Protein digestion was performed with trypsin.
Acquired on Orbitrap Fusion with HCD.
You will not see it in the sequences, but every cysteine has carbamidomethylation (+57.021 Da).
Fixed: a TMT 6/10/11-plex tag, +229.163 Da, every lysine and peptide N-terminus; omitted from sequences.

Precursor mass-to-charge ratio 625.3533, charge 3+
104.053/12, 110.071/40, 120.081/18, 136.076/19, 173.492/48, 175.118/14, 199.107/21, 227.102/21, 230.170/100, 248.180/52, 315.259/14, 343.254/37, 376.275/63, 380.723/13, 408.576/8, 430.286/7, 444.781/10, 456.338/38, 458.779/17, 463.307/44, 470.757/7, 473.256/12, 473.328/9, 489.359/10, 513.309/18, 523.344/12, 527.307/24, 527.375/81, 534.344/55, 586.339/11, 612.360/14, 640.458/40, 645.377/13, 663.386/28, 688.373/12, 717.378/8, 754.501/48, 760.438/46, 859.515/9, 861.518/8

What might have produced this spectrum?
1. LIAINMNDPEASK (near certain, 99%)

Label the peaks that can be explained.
Imm-M (104.053) | int(PE-CO) (199.107) | int(PE) (227.102) | tag ion (230.170) | a1+ (315.259) | b1+ (343.254) | y1+ (376.275) | y5++ (380.723) | b2+ (456.338) | y2+ (463.307) | b3+ (527.375) | y3+ (534.344) | b4+ (640.458) | y4-H2O+ (645.377) | y4+ (663.386) | b5+ (754.501) | y5+ (760.438)

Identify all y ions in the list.
y1, y2, y3, y4 and y5.

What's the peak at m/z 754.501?
It is b5+ at m/z 754.501: the first 5 residues (LIAIN), charge 1+.